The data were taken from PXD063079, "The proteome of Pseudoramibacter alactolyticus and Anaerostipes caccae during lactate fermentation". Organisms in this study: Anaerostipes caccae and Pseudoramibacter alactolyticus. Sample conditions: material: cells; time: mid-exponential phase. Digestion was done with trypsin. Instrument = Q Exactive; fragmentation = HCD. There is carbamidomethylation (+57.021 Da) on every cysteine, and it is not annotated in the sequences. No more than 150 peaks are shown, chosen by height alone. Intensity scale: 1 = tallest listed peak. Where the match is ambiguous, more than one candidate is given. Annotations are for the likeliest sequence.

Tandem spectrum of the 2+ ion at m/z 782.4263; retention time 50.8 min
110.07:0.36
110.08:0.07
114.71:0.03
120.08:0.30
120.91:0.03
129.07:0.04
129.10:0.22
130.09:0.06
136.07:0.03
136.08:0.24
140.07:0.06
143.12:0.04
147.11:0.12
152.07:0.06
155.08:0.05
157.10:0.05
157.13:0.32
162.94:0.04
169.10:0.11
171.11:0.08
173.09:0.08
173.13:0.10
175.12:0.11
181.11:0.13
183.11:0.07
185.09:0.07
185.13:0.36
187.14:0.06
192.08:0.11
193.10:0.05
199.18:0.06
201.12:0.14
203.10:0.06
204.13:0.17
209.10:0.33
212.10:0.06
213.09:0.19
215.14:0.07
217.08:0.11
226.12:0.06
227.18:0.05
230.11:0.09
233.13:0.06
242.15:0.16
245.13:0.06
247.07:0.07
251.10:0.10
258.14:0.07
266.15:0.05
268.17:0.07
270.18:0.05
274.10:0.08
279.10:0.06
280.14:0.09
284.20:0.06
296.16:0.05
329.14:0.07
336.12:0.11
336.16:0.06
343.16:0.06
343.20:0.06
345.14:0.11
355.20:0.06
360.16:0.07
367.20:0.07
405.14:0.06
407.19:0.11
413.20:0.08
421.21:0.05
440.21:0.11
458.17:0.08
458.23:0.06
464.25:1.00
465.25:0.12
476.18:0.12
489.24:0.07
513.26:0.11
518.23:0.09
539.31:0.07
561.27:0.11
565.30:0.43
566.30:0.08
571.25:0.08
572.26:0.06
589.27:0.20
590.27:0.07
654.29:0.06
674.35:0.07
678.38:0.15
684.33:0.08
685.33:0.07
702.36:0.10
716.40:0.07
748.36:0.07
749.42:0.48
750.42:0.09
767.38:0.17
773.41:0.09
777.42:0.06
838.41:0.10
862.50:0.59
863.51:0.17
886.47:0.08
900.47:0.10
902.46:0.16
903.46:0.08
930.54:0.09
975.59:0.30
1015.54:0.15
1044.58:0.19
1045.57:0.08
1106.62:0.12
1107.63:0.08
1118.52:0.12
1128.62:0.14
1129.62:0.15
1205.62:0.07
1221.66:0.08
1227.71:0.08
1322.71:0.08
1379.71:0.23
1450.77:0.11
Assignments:
mz,ion
147.11,y1
204.13,y2
367.20,y3
464.25,y4
565.30,y5
678.38,y6
749.42,y7
862.50,y8
975.59,y9
1106.62,y10
1221.66,y11
1322.71,y12
1379.71,y13
1450.77,y14
185.13,b2
242.15,b3
343.20,b4
458.23,b5
589.27,b6
702.36,b7
886.47,b9
129.10,y1-H2O
130.09,y1-NH3
440.21,b5-H2O
571.25,b6-H2O
684.33,b7-H2O
157.13,a2
561.27,a6
129.07,internal AG
187.14,internal LT-CO
199.18,internal II-CO
212.10,internal AGT-H2O
215.14,internal LT
217.08,internal TD
227.18,internal II
230.11,internal AGT
245.13,internal MI
247.07,internal DM
274.10,internal GTD
345.14,internal AGTD
360.16,internal DMI
405.14,internal GTDM
136.08,imm(Y)
465.25,y4 M+1
566.30,y5 M+1
590.27,b6 M+1
685.33,b7-H2O M+1
750.42,y7 M+1
863.51,y8 M+1
1107.63,y10 M+1
Possible identities:
1. IAGTDMIIALTPYGK | 0.99
Monoisotopic mass: 1562.8378 Da; Intensity explained: 54%; Species: Pseudoramibacter alactolyticus; Neutral mass: 1562.838 Da; Order not fixed by the main ion series: none